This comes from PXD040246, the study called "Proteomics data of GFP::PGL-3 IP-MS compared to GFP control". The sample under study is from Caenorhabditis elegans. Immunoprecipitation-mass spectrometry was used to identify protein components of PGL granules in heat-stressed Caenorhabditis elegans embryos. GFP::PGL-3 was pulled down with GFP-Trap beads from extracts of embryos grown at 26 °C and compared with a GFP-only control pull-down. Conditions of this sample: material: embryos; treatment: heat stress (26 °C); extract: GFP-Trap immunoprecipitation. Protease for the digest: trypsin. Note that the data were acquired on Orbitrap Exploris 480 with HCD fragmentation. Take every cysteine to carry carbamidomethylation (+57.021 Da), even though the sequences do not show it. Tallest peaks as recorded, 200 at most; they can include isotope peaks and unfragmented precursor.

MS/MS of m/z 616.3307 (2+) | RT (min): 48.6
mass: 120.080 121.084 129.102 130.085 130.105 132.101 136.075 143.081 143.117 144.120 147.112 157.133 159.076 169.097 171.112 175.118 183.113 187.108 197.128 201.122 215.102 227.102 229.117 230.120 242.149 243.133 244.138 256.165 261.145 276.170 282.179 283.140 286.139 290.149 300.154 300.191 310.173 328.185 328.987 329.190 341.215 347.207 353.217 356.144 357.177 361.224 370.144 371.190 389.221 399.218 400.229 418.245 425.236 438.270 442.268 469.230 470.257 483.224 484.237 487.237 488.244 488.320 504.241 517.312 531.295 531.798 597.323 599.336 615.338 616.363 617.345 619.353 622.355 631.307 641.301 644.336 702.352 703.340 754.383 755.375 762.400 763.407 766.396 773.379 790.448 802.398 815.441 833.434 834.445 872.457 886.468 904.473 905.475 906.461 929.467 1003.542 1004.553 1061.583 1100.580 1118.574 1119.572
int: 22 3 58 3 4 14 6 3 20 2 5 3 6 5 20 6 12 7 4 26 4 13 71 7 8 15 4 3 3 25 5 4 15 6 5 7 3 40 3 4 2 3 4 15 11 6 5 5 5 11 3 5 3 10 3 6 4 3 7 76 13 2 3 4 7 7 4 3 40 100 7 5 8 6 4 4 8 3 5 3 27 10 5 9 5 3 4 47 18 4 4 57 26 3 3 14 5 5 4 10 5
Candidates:
- LDVAAFKPEEL (very high)
Modifications: none
Monoisotopic mass: 1230.6496 Da
Share of listed intensity explained: 62%
Cleavages seen: 8 of 10
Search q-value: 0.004
Protein match: Stress-induced protein 1 (sip-1, Q20363)
Measured neutral mass: 1230.647 Da
Cleavage: one end was not made by the enzyme
Fragment annotation: 487.237 -> y4, 229.117 -> b2, 904.473 -> y8, 833.434 -> y7, 328.185 -> b3, 762.400 -> y6, 201.122 -> a2, 905.475 -> y8+i, 276.170 -> int(FK), 120.080 -> Imm-F, 171.112 -> int(VA), 143.117 -> int(VA-CO), 834.445 -> y7+i, 243.133 -> y2-H2O, 286.139 -> int(DVA), 356.144 -> int(PEE), 132.101 -> y1, 1003.542 -> y9, 227.102 -> int(PE), 488.244 -> y4+i, 357.177 -> int(DVAA), 399.218 -> b4, 1118.574 -> y10, 763.407 -> y6+i, 242.149 -> int(VAA), 484.237 -> int(KPEE), 187.108 -> int(DV-CO), 230.120 -> b2+i, 300.191 -> a3, 290.149 -> int(AAF), 469.230 -> y4-H2O, 1004.553 -> y9+i, 418.245 -> int(AAFK), 1119.572 -> y10+i, 215.102 -> int(DV), 470.257 -> b5, 886.468 -> y8-H2O, 597.323 -> y5-H2O, 244.138 -> y2-H2O+i, 329.190 -> b3+i, 143.081 -> int(AA), 347.207 -> int(AFK), 310.173 -> b3-H2O, 121.084 -> Imm-F+i, 261.145 -> y2, 144.120 -> int(VA-CO)+i